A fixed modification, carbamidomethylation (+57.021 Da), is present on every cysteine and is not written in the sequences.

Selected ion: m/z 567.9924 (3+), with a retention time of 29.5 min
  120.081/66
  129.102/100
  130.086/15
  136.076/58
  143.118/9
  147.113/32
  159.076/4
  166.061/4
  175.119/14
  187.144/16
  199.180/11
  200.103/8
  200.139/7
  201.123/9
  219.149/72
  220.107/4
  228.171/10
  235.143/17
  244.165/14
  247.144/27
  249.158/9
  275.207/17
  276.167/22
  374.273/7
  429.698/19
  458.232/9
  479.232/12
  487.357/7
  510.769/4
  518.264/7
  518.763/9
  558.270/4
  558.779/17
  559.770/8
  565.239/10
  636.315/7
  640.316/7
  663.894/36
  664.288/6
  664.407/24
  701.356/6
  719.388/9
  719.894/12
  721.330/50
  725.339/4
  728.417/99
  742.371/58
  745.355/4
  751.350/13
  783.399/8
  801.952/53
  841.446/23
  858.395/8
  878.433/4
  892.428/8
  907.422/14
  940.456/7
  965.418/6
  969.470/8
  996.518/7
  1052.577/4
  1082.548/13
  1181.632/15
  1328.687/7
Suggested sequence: VFEGNRPTNSILVKK
Match confidence: very high, 99%
PTMs: none | Formula: C76H128N22O22 | Calculated monoisotopic mass: 1700.9574 Da | Precursor mass error: -1.2 ppm | Matched intensity: 47% | Species: Nasonia vitripennis | Observed mass: 1700.955 Da | Residues the ladder does not order: G4-I11
Assigned peaks:
  120.081/66 "imm F"
  129.102/100 "y1-H2O"
  130.086/15 "y1-NH3"
  136.076/58 "?"
  143.118/9 "?"
  147.113/32 "y1"
  159.076/4 "?"
  166.061/4 "?"
  175.119/14 "?"
  187.144/16 "?"
  199.180/11 "?"
  200.103/8 "?"
  200.139/7 "?"
  201.123/9 "?"
  219.149/72 "a2"
  220.107/4 "?"
  228.171/10 "?"
  235.143/17 "?"
  244.165/14 "?"
  247.144/27 "b2"
  249.158/9 "?"
  275.207/17 "y2"
  276.167/22 "?"
  374.273/7 "y3"
  429.698/19 "?"
  458.232/9 "?"
  479.232/12 "?"
  487.357/7 "y4"
  510.769/4 "?"
  518.264/7 "?"
  518.763/9 "?"
  558.270/4 "?"
  558.779/17 "?"
  559.770/8 "?"
  565.239/10 "?"
  636.315/7 "?"
  640.316/7 "?"
  663.894/36 "y12 2+"
  664.288/6 "?"
  664.407/24 "?"
  701.356/6 "?"
  719.388/9 "?"
  719.894/12 "y13-NH3 2+"
  721.330/50 "?"
  725.339/4 "?"
  728.417/99 "y13 2+"
  742.371/58 "?"
  745.355/4 "?"
  751.350/13 "?"
  783.399/8 "?"
  801.952/53 "y14 2+"
  841.446/23 "?"
  858.395/8 "?"
  878.433/4 "?"
  892.428/8 "?"
  907.422/14 "?"
  940.456/7 "?"
  965.418/6 "?"
  969.470/8 "?"
  996.518/7 "?"
  1052.577/4 "?"
  1082.548/13 "?"
  1181.632/15 "?"
  1328.687/7 "b12"

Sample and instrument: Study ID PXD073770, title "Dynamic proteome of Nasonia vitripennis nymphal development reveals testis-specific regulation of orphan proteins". The biological source of the sample is Nasonia vitripennis. The sample was digested using trypsin. These spectra were measured on Q Exactive HF.